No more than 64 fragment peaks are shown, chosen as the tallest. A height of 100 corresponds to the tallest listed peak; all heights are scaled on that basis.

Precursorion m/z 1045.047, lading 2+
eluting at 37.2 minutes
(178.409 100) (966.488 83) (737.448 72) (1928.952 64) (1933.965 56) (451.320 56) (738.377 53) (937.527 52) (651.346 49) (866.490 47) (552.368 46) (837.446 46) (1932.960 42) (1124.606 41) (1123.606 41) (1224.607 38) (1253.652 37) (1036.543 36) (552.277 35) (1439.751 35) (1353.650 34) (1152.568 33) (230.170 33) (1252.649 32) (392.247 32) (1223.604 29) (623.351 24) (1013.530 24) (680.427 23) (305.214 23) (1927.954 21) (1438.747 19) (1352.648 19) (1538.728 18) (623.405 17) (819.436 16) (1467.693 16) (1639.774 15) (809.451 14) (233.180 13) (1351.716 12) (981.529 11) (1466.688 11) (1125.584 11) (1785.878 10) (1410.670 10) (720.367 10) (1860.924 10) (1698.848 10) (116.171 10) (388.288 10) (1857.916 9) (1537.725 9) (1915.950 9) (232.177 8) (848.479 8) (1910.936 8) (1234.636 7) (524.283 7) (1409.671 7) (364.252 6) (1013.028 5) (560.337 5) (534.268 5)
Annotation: b6 (966.488) | y5 (737.448) | y1 (451.320) | b4 (738.377) | y7 (937.527) | b3 (651.346) | y6 (866.490) | y2 (552.368) | b5 (837.446) | y8+i (1124.606) | y8 (1123.606) | b8+i (1224.607) | y9+i (1253.652) | parent-NH3^2 (1036.543) | b2 (552.277) | b7 (1152.568) | y9 (1252.649) | b1 (392.247) | b8 (1223.604) | a3 (623.351) | y4 (680.427) | intact tag (305.214) | y11 (1438.747) | b9 (1352.648) | y3 (623.405) | b5-H2O (819.436) | b11+i (1467.693) | a5 (809.451) | y10 (1351.716) | b11 (1466.688) | b10+i (1410.670) | b4-H2O (720.367) | b12 (1537.725) | y6-H2O (848.479) | y9-H2O (1234.636) | a2 (524.283) | b10 (1409.671) | a1 (364.252) | b2-H2O (534.268)
Likeliest peptide: [TMTpro]-SC[Carbamidomethyl]VSVEWAEGGATK[TMTpro]
Assignment confidence: 0.99
Formula: C78[13C]14H147N19[15N]4O29S
Monoisotopic mass: 2088.0807 Da
Matched intensity: 66%
Bonds covered: 13 of 13
From protein: Kinesin-like protein KIF2C (KIF2C, Q99661)
Protein positions: 39-52
Precursor neutral mass: 2088.079 Da

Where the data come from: Sample from Homo sapiens. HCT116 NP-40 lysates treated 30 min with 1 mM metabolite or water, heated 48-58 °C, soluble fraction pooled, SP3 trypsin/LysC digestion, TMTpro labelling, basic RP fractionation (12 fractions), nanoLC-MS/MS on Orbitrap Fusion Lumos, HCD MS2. Sample conditions: strain: HCT116; material: cell lysate; extract: soluble fraction after 48-58 °C heat gradient; multiplexed treatments: water control, O-acetyl-ADP-ribose, ADP-ribose, nicotinamide, NAD, AMP (1 mM each). Digest: trypsin. Fragmentation by HCD; spectra measured on Orbitrap Fusion Lumos.